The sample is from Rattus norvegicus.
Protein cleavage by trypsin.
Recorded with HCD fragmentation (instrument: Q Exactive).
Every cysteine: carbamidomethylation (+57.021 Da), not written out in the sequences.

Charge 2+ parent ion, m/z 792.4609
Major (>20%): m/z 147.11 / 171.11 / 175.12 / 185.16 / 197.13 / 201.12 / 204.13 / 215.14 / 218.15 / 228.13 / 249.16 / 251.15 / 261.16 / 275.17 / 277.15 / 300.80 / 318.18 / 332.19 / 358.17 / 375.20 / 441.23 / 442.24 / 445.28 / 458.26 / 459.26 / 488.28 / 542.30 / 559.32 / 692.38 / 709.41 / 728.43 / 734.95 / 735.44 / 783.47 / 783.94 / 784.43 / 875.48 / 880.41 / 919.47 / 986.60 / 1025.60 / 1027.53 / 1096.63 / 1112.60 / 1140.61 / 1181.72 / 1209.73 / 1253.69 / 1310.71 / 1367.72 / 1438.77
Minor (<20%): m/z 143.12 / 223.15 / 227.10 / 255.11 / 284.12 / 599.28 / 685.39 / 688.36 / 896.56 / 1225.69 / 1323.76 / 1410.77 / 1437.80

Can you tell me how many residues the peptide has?
Number of residues: 15.

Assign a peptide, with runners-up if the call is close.
#1 DRLLLATIEAINGGK (confidence 0.99)

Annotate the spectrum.
y1 = 147.11, y2 = 204.13, b2-NH3 = 255.11, y3 = 261.16, y4-NH3 = 358.17, y4 = 375.20, y5 = 488.28, y6-NH3 = 542.30, y6 = 559.32, y7 = 688.36, y14 2+ = 734.95, b7 = 783.47, precursor-NH3 2+ = 783.94, y8-NH3 = 784.43, b8 = 896.56, b9 = 1025.60, b10 = 1096.63, a11 = 1181.72, b11 = 1209.73, b12 = 1323.76, b14 = 1437.80

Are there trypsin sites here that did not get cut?
Uncut after R2; total 1.

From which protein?
Aldehyde dehydrogenase 1A1 (Aldh1a1, P51647), residues 99 to 113.

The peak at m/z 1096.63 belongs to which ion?
The peak at m/z 1096.63 is b10: the first 10 residues (DRLLLATIEA), charge 1+.